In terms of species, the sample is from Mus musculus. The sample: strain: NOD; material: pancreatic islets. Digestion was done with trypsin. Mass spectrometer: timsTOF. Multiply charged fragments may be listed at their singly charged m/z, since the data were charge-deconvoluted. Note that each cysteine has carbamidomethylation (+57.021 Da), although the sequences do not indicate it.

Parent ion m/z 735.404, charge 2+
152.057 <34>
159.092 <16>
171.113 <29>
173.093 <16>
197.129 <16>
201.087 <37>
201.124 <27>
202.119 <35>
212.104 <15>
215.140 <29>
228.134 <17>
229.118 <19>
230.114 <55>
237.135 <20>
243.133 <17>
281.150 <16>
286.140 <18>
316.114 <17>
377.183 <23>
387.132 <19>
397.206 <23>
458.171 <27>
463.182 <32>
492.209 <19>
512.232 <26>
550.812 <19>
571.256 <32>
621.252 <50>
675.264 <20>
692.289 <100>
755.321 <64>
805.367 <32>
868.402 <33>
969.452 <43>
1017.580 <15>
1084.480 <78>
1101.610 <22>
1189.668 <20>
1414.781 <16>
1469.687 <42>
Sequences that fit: {"GLVDKFPLFTAVY": "35%", "something unlisted": "65%"}
Measured neutral mass: 1468.793 Da
Marked peaks:
171.113 → b2
281.150 → y2
550.812 → b10-H2O++
1017.580 → b9
1101.610 → b10-NH3
1189.668 → b11